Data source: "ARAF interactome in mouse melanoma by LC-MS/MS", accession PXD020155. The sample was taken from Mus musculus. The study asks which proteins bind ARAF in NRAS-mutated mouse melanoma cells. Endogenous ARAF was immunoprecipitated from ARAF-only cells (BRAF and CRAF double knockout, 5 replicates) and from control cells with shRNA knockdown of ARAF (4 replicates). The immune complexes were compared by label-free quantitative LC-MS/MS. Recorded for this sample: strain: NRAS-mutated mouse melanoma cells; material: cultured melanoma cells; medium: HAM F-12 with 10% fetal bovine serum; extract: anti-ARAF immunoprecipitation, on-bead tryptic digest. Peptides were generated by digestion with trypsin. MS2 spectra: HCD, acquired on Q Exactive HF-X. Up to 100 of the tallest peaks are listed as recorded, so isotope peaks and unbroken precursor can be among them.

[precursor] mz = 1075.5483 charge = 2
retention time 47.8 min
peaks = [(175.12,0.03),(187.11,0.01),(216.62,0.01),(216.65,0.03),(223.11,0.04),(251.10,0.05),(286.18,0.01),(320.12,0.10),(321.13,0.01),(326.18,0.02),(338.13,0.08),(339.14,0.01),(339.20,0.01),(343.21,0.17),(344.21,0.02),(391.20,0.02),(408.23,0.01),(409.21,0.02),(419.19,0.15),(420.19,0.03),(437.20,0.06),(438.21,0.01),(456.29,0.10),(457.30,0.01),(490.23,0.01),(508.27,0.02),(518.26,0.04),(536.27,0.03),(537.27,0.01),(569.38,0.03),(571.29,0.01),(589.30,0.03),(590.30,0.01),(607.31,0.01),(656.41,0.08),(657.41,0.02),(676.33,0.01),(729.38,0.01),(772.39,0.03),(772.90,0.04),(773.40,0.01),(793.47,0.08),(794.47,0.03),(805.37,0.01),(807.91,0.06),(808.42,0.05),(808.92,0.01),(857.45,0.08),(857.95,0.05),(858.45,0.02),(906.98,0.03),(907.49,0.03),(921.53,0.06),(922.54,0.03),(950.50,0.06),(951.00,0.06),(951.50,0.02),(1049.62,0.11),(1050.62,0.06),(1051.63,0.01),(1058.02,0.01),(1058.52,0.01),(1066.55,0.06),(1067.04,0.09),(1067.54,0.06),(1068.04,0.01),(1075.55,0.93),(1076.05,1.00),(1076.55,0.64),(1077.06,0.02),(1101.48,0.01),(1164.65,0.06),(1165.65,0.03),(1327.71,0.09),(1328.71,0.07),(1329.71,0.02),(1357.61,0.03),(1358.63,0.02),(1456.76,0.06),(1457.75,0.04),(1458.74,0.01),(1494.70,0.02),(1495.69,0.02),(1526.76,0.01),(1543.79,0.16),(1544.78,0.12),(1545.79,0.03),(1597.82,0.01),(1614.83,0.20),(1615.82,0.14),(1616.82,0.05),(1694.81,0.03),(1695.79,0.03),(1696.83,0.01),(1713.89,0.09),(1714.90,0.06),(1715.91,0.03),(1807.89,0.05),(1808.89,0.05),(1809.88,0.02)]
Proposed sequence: SYSVVASEYDKQHSILPAR [very high]
Modified residues: none
Intensity explained: 96%
Protein: E3 ubiquitin-protein ligase MYCBP2 (Mycbp2, Q7TPH6)
Residues: 3548-3566
Species: Mus musculus
Observed mass: 2149.082 Da
Explained peaks: 1076.05 -> p++ 13C, 1075.55 -> p++, 1076.55 -> p++ 13C2, 1614.83 -> y14, 343.21 -> y3, 1543.79 -> y13, 419.19 -> b4-H2O, 1615.82 -> y14 13C, 1544.78 -> y13 13C, 1049.62 -> y9, 320.12 -> b3-H2O, 456.29 -> y4, 1067.04 -> p-NH3++, 1327.71 -> y11, 1713.89 -> y15, 793.47 -> y7, 338.13 -> b3, 656.41 -> y6, 857.45 -> y15++, 1328.71 -> y11 13C, 1164.65 -> y10, 921.53 -> y8, 951.00 -> y17++ 13C, 1067.54 -> p-NH3++ 13C, 1066.55 -> p-H2O++, 437.20 -> b4, 1714.90 -> y15 13C, 807.91 -> y14++, 950.50 -> y17++, 1456.76 -> y12, 1050.62 -> y9 13C, 1807.89 -> b16, 808.42 -> y14++ 13C, 1616.82 -> y14 13C2, 251.10 -> b2, 1808.89 -> b16 13C, 857.95 -> y15++ 13C, 223.11 -> a2, 518.26 -> b5-H2O, 772.90 -> y13++ 13C, 772.39 -> y13++, 1545.79 -> y13 13C2, 906.98 -> y16++, 907.49 -> y16++ 13C, 1715.91 -> y15 13C2, 1165.65 -> y10 13C, 175.12 -> y1, 794.47 -> y7 13C, 420.19 -> b4-H2O 13C, 536.27 -> b5, 1694.81 -> b15, 922.54 -> y8 13C, 569.38 -> y5, 1357.61 -> b12, 589.30 -> b6-H2O, 1494.70 -> b13, 951.50 -> y17++ 13C2, 1077.06 -> p++ 13C3, 858.45 -> y15++ 13C2, 344.21 -> y3 13C, 326.18 -> y3-NH3, 1495.69 -> b13 13C, 508.27 -> a5, 409.21 -> a4, 1329.71 -> y11 13C2, 657.41 -> y6 13C, 808.92 -> y14++ 13C2, 286.18 -> internal SVV, 1068.04 -> p-NH3++ 13C2, 457.30 -> y4 13C, 1597.82 -> y14-NH3, 321.13 -> b3-H2O 13C, 537.27 -> b5 13C, 438.21 -> b4 13C, 1051.63 -> y9 13C2, 676.33 -> b7-H2O, 805.37 -> b8-H2O, 1526.76 -> y13-NH3, 187.11 -> internal SV, 607.31 -> b6, 339.14 -> b3 13C, 1101.48 -> b10, 590.30 -> b6-H2O 13C